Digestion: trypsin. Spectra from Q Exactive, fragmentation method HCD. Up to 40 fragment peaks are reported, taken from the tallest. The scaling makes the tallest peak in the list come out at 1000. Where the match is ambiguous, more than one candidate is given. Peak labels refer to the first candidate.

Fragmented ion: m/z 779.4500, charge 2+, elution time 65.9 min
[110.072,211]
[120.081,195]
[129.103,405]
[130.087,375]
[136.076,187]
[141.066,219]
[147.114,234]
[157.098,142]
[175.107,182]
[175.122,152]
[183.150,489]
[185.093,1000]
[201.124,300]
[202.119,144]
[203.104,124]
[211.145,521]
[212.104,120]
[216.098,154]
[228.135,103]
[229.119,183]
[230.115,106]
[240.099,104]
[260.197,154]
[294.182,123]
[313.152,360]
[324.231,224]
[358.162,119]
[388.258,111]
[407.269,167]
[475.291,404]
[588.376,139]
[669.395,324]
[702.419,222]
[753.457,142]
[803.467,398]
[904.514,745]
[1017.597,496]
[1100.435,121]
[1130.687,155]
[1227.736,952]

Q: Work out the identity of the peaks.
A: 147.114 = y1 +K, 260.197 = y2 +L, 388.258 = y3 +Q, 475.291 = y4 +S, 588.376 = y5 +I, 702.419 = y6 +N, 803.467 = y7 +T, 904.514 = y8 +T, 1017.597 = y9 +L, 1130.687 = y10 +L, 1227.736 = y11 +P, 203.104 = b2 +TT, 129.103 = y1-H2O, 130.087 = y1-NH3, 669.395 = y12-H2O^2, 185.093 = b2-H2O, 313.152 = b3-H2O, 175.107 = a2, 183.150 = internal PL-CO, 201.124 = internal IS, 202.119 = internal TQ-CO, 211.145 = internal PL, 212.104 = internal TQ-H2O, 216.098 = internal TN, 228.135 = internal NI, 230.115 = internal TQ, 324.231 = internal PLL

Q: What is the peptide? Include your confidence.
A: TTQPLLTTNISQLK
Posterior probability: 99%

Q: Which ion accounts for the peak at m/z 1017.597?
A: It is y9 at m/z 1017.597: the last 9 residues (LTTNISQLK), charge 1+.

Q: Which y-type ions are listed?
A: y1, y2, y3, y4, y5, y6, y7, y8, y9, y10 and y11.

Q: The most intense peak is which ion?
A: m/z 185.093 is assigned as b2-H2O, that is, the first 2 residues (TT), charge 1+ after loss of water.

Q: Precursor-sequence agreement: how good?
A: Compared with the calculated m/z (779.4460), the error amounts to +5.2 ppm.